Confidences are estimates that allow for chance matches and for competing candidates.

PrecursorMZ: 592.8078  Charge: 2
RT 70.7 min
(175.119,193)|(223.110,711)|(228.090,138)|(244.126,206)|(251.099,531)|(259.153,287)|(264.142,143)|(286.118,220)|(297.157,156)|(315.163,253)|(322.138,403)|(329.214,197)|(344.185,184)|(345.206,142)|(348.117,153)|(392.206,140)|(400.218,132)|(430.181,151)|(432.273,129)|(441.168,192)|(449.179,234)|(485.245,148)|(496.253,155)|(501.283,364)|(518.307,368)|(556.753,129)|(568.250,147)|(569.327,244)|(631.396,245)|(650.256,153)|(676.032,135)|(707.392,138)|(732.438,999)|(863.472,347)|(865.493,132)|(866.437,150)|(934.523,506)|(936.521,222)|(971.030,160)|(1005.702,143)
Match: SYAMTIPFVR
How sure: near certain
Mass error: -4.1 ppm; Intensity explained: 48%; Backbone bonds with an ion: 6 of 9; From protein: Trifunctional enzyme subunit alpha, mitochondrial (Hadha, Q64428); Protein's organism: Rattus norvegicus
Labelled peaks:
(175.119,193) [y1]|(223.110,711) [a2]|(228.090,138) [n/a]|(244.126,206) [n/a]|(251.099,531) [b2]|(259.153,287) [n/a]|(264.142,143) [n/a]|(286.118,220) [n/a]|(297.157,156) [n/a]|(315.163,253) [n/a]|(322.138,403) [b3]|(329.214,197) [n/a]|(344.185,184) [n/a]|(345.206,142) [n/a]|(348.117,153) [n/a]|(392.206,140) [n/a]|(400.218,132) [n/a]|(430.181,151) [n/a]|(432.273,129) [n/a]|(441.168,192) [n/a]|(449.179,234) [n/a]|(485.245,148) [n/a]|(496.253,155) [n/a]|(501.283,364) [y4-NH3]|(518.307,368) [y4]|(556.753,129) [n/a]|(568.250,147) [n/a]|(569.327,244) [n/a]|(631.396,245) [y5]|(650.256,153) [n/a]|(676.032,135) [n/a]|(707.392,138) [n/a]|(732.438,999) [y6]|(863.472,347) [y7]|(865.493,132) [n/a]|(866.437,150) [n/a]|(934.523,506) [y8]|(936.521,222) [n/a]|(971.030,160) [n/a]|(1005.702,143) [n/a]

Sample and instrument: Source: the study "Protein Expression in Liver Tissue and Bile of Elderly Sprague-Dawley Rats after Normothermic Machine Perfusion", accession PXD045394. Taxon: Rattus norvegicus. Recorded for this sample: strain: Sprague-Dawley; material: liver tissue. Protease for the digest: trypsin. Mass spectrometer used: impact II.